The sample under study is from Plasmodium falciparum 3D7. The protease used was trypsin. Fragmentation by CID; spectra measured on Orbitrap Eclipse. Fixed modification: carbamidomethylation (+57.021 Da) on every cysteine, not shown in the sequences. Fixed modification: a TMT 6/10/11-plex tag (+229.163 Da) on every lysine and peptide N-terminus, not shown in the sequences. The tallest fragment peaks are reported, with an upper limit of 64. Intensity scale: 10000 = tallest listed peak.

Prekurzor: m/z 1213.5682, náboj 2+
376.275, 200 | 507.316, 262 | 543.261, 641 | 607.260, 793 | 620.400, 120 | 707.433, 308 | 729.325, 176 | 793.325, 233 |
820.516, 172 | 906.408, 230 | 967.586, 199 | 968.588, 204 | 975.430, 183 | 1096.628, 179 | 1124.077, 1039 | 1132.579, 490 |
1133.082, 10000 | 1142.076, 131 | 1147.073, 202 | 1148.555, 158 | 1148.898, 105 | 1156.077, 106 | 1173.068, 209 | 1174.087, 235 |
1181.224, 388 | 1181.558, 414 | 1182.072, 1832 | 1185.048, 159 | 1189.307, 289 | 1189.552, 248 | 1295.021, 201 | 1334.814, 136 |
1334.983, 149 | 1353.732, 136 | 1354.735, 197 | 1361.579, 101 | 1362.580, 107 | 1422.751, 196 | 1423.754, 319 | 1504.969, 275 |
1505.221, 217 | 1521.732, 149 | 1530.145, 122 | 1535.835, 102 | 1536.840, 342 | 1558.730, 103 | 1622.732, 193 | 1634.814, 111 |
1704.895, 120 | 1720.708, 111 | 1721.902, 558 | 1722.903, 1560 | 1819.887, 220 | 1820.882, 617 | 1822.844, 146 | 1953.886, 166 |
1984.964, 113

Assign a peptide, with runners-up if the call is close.
DM[Oxidation]DGEIS[Phospho]QEEFLSIMK
Certainty: almost certain, 99%

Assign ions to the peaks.
* 376.28 = y1
* 507.32 = y2
* 543.26 = b3-CH4SO
* 607.26 = b3
* 620.40 = y3
* 707.43 = y4
* 729.33 = b5-CH4SO
* 793.33 = b5
* 820.52 = y5
* 906.41 = b6
* 967.59 = y6
* 968.59 = y6 isotope
* 975.43 = b7-H3PO4
* 1096.63 = y7
* 1353.73 = y9
* 1354.74 = y9 isotope
* 1361.58 = b10-H3PO4
* 1362.58 = b10-H3PO4 isotope
* 1422.75 = y10-H3PO4
* 1423.75 = y10-H3PO4 isotope
* 1535.84 = y11-H3PO4
* 1721.90 = y13-H3PO4
* 1819.89 = y13

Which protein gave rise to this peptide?
Centrin-3 (PF3D7_1027700.2, A0A143ZXT2), residues 159 to 174; it is shared, with other genes numbering 1.

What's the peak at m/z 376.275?
The peak at m/z 376.275 is y1: the last residue (K), charge 1+.

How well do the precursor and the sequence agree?
The calculated value is m/z 1213.5673, and the resulting error is +0.8 ppm.

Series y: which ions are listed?
y1, y2, y3, y4, y5, y6, y7, y9 and y13.